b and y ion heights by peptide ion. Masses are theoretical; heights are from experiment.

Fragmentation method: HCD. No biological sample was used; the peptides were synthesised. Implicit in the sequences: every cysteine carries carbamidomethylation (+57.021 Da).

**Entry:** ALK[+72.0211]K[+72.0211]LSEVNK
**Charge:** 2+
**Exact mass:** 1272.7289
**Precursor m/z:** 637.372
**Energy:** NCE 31
147.1128 / 44 = y1
185.1284 / 38 = b2
261.1557 / 73 = y2
360.2242 / 25 = y3
385.2445 / 82 = b3
489.2667 / 28 = y4
545.3112 / 62 = y8²⁺
576.2988 / 82 = y5
585.3607 / 22 = b4
601.8531 / 9 = y9²⁺
689.3828 / 100 = y6
698.4447 / 10 = b5
785.4767 / 2 = b6
889.4989 / 100 = y7
914.5193 / 5 = b7
1013.5877 / 4 = b8
1089.6150 / 52 = y8
1202.6991 / 1 = y9

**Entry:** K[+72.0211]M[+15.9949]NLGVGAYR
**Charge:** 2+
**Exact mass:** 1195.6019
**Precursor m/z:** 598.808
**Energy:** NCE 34
175.1190 / 63 = y1
338.1823 / 20 = y2
348.1588 / 28 = b2
462.2017 / 15 = b3
466.2408 / 39 = y4
565.3093 / 12 = y5
575.2858 / 13 = b4
622.3307 / 80 = y6
735.4148 / 29 = y7
849.4577 / 100 = y8
996.4931 / 19 = y9

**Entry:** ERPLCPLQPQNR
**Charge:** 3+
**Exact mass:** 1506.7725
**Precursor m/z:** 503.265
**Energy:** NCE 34
175.1190 / 8 = y1
257.6403 / 9 = y4²⁺
286.1510 / 5 = b2
289.1619 / 4 = y2
328.6629 / 15 = b5²⁺
377.1892 / 11 = b6²⁺
383.2037 / 1 = b3
417.2205 / 6 = y3
426.7379 / 2 = y7²⁺
433.7313 / 2 = b7²⁺
496.2878 / 14 = b4
514.2732 / 100 = y4
610.3162 / 1 = b10²⁺
642.3318 / 34 = y5
656.3185 / 52 = b5
753.3712 / 1 = b6
755.4158 / 5 = y6
852.4686 / 11 = y7
866.4553 / 13 = b7
994.5139 / 3 = b8

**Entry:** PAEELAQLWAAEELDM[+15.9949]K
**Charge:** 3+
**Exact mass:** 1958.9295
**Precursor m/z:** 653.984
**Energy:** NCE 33
147.1128 / 100 = y1
169.0972 / 41 = b2
294.1482 / 54 = y2
298.1397 / 56 = b3
409.1751 / 34 = y3
427.1823 / 57 = b4
522.2592 / 25 = y4
540.2664 / 76 = b5
611.2946 / 53 = y10²⁺
611.3035 / 53 = b6
651.3018 / 20 = y5
739.3621 / 78 = b7
780.3444 / 31 = y6
851.3815 / 67 = y7
852.4462 / 47 = b8
922.4186 / 58 = y8
1038.5255 / 23 = b9
1108.4979 / 26 = y9

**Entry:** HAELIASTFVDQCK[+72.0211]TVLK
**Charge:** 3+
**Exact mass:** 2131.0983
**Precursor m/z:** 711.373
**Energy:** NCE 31
147.1128 / 100 = y1
209.1033 / 9 = b2
226.1186 / 4 = b4²⁺
260.1969 / 20 = y2
282.6606 / 1 = b5²⁺
318.1792 / 17 = b6²⁺
338.1459 / 8 = b3
359.2653 / 5 = y3
361.6952 / 2 = b7²⁺
410.7335 / 5 = y6²⁺
412.2191 / 9 = b8²⁺
451.2299 / 24 = b4
460.3130 / 16 = y4
474.7628 / 1 = y7²⁺
564.3140 / 27 = b5
635.3511 / 23 = b6
655.3447 / 28 = y10²⁺
660.4291 / 4 = y5
722.3832 / 9 = b7
784.9031 / 2 = y13²⁺
823.4308 / 9 = b8
970.4993 / 5 = b9
998.0270 / 1 = y17²⁺
1069.5676 / 3 = b10
1184.5946 / 1 = b11
1309.6820 / 4 = y10
1312.6532 / 1 = b12

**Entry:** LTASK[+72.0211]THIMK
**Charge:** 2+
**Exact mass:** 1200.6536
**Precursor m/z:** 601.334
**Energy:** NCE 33
147.1128 / 31 = y1
215.1390 / 32 = b2
278.1533 / 23 = y2
391.2374 / 10 = y3
406.2191 / 4 = b7²⁺
415.2336 / 3 = y6²⁺
458.7497 / 18 = y7²⁺
462.7611 / 13 = b8²⁺
494.2682 / 27 = y8²⁺
528.2963 / 19 = y4
544.7921 / 21 = y9²⁺
629.3439 / 31 = y5
811.4308 / 18 = b7
829.4600 / 20 = y6
916.4921 / 59 = y7
924.5149 / 9 = b8
987.5292 / 100 = y8
1088.5769 / 35 = y9

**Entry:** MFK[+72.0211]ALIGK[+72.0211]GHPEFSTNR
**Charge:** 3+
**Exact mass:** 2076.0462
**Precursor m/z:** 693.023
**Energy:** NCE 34
175.1190 / 11 = y1
279.1162 / 7 = b2
289.1619 / 2 = y2
377.1799 / 1 = y6²⁺
390.2096 / 3 = y3
425.7063 / 3 = y7²⁺
477.2416 / 6 = y4
479.2323 / 31 = b3
494.2358 / 5 = y8²⁺
522.7465 / 3 = y9²⁺
550.2694 / 5 = b4
622.8046 / 7 = y10²⁺
624.3100 / 13 = y5
651.3153 / 42 = y11²⁺
663.3535 / 1 = b5
707.8573 / 36 = y12²⁺
753.3526 / 5 = y6
764.3994 / 23 = y13²⁺
799.9179 / 30 = y14²⁺
800.9133 / 15 = b13²⁺
850.4053 / 100 = y7
899.9760 / 12 = y15²⁺
987.4643 / 12 = y8
1044.4857 / 30 = y9
1244.6018 / 4 = y10
1301.6233 / 26 = y11
1414.7074 / 7 = y12
1527.7914 / 1 = y13
1598.8285 / 1 = y14

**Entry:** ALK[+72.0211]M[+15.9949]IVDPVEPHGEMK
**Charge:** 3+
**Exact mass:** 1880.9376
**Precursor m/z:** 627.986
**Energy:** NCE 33
147.1128 / 13 = y1
185.1284 / 16 = b2
266.6436 / 2 = b4²⁺
278.1533 / 19 = y2
301.1418 / 3 = y5²⁺
349.6682 / 17 = y6²⁺
385.2445 / 41 = b3
407.1959 / 3 = y3
430.2333 / 2 = b7²⁺
464.2173 / 26 = y4
478.7597 / 3 = b8²⁺
512.2501 / 43 = y9²⁺
532.2800 / 40 = b4
569.7635 / 9 = y10²⁺
601.2762 / 22 = y5
619.2977 / 6 = y11²⁺
645.3640 / 18 = b5
675.8397 / 2 = y12²⁺
698.3290 / 100 = y6
744.4324 / 6 = b6
749.3574 / 2 = y13²⁺
827.3716 / 33 = y7
849.4155 / 1 = y14²⁺
859.4594 / 10 = b7
926.4400 / 14 = y8
1023.4928 / 57 = y9
1138.5198 / 28 = y10
1237.5881 / 14 = y11
1350.6722 / 5 = y12

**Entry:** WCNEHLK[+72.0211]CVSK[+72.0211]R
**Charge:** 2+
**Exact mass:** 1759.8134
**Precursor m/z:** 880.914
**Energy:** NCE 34
175.1190 / 100 = y1
375.2350 / 22 = y2
462.2671 / 66 = y3
561.3355 / 27 = y4

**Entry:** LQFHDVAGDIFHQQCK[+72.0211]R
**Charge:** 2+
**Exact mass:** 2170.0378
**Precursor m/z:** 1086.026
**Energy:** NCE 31
175.1190 / 100 = y1
242.1499 / 53 = b2
375.2350 / 8 = y2
389.2183 / 29 = b3
492.2327 / 4 = b9²⁺
526.2772 / 58 = b4
594.8008 / 2 = y8²⁺
622.3090 / 3 = b11²⁺
641.3042 / 96 = b5
740.3726 / 82 = b6
765.8777 / 3 = y12²⁺
811.4097 / 67 = b7
868.4312 / 34 = b8
983.4581 / 28 = b9
1096.5422 / 16 = b10
1380.6696 / 9 = b12
1508.7281 / 11 = b13
1636.7866 / 4 = b14

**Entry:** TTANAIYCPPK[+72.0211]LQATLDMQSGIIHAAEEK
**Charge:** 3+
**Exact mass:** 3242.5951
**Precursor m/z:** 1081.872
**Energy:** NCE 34
147.1128 / 5 = y1
203.1026 / 11 = b2
274.1397 / 2 = b3
276.1554 / 4 = y2
388.1827 / 11 = b4
405.1980 / 2 = y3
459.2198 / 34 = b5
476.2351 / 15 = y4
484.2640 / 5 = y9²⁺
547.2722 / 23 = y5
572.3038 / 8 = b6
684.3311 / 41 = y6
735.3672 / 4 = b7
797.4152 / 20 = y7
910.4993 / 3 = y8
967.5208 / 11 = y9
977.9988 / 1 = y18²⁺
1054.5527 / 17 = y10
1078.0568 / 3 = y19²⁺
1126.5833 / 7 = y20²⁺
1175.1096 / 100 = y21²⁺
1182.6113 / 5 = y11
1313.6519 / 20 = y12
1428.6787 / 15 = y13
1541.7628 / 8 = y14
1642.8105 / 12 = y15
1713.8477 / 11 = y16
1841.9062 / 5 = y17
1930.9579 / 2 = b17
1954.9902 / 6 = y18

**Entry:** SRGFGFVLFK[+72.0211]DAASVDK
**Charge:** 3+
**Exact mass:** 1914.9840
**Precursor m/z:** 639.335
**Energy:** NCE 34
147.1128 / 23 = y1
244.1404 / 3 = b2
262.1397 / 30 = y2
361.2082 / 12 = y3
448.2402 / 29 = y4
453.2324 / 9 = y8²⁺
505.2518 / 8 = b5
519.2773 / 20 = y5
526.7666 / 6 = y9²⁺
590.3144 / 25 = y6
652.3202 / 71 = b6
705.3414 / 72 = y7
751.3886 / 100 = b7
864.4727 / 46 = b8
905.4575 / 42 = y8
1011.5411 / 23 = b9
1052.5259 / 45 = y9
1165.6100 / 18 = y10